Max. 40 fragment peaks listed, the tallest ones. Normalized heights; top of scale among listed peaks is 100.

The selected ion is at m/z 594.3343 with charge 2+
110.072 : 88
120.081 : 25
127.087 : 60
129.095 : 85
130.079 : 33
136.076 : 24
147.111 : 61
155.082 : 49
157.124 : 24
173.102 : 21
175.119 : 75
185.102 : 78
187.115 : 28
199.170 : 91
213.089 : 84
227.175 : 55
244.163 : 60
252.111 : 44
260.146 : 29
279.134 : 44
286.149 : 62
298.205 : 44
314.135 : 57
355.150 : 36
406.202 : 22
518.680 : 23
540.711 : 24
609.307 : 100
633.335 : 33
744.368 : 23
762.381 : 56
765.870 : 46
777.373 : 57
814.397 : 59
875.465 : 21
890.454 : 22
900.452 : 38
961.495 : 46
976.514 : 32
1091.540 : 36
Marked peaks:
147.11,y(1)
227.18,b(2)
777.37,y(8)
890.45,y(9)
961.50,y(10)
Hits:
1. LIAIGSSEAAQK | strong, 85%
Mods: none
Error: -1.4 ppm
Bonds covered: 4 of 11
Precursor neutral mass: 1186.654 Da
Peptide ends: one end was not made by the enzyme
Order not shown by the fragments: G5-Q11

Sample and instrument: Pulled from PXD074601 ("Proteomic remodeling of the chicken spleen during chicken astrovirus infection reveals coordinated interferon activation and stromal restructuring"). Organism(s): Gallus gallus. Conditions of this sample: strain: specific-pathogen-free White Leghorn; material: spleen; time: 4 days post-infection. Protein digestion was performed with trypsin. The mass spectrometer used for acquisition was Q Exactive.